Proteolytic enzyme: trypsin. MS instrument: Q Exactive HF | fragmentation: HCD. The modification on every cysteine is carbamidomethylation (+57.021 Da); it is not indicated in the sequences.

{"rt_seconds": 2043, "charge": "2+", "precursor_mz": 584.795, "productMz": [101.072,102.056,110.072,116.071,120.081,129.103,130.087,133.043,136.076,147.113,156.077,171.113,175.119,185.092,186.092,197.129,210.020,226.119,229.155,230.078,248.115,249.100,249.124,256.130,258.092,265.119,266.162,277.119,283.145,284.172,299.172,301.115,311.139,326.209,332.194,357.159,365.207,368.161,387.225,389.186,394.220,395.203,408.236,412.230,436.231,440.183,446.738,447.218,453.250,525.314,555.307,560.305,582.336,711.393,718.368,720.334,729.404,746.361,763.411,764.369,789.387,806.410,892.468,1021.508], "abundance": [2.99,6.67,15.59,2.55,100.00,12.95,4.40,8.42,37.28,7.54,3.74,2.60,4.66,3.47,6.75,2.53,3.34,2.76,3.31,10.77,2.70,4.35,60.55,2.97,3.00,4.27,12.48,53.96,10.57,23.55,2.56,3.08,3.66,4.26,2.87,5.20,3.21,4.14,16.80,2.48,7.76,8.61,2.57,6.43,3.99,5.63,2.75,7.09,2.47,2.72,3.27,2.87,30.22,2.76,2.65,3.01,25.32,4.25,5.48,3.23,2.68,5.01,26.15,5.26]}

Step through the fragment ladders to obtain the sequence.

Precursor: m/z 584.795; charge: 2+; neutral mass: 1167.575 Da.

y series, C-terminal residue first, counted from water plus a proton (19.018):
y1 147.113: +128.095 = K
y2 284.172: +137.059 = H
y3 412.230: +128.058 = Q
y4 525.314: +113.084 = L/I
y5 582.336: +57.022 = G
y6 729.404: +147.068 = F
y7 892.468: +163.064 = Y
y8 1021.508: +129.040 = E
From the end of the y ladder to the whole peptide (MH+): 147.07 = F

We read the b series from the N-terminus, starting from a proton (1.007):
b2 277.119: +276.112 = a gap that fits E + F (order open)
b3 440.183: +163.064 = Y

The peptide FEYFGIQHK is the match, with a theoretical mass of 1167.571 Da. The masses do not tell L from I, so that choice is not read from the ladders.

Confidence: firm
Assignments: 147.113: y1 | 284.172: y2 | 412.230: y3 | 525.314: y4 | 582.336: y5 | 729.404: y6 | 365.207: y6²⁺ | 892.468: y7 | 446.738: y7²⁺ | 1021.508: y8 | 277.119: b2 | 440.183: b3 | 129.103: y1-H2O | 130.087: y1-NH3 | 266.162: y2-H2O | 394.220: y3-H2O | 395.203: y3-NH3 | 249.124: a2 | 171.113: internal-GI | 283.145: internal-YF-CO | 299.172: internal-GIQ | 311.139: internal-YF | 368.161: internal-YFG | 436.231: internal-GIQH | 101.072: imm Q | 102.056: imm E | 110.072: imm H | 120.081: imm F | 136.076: imm Y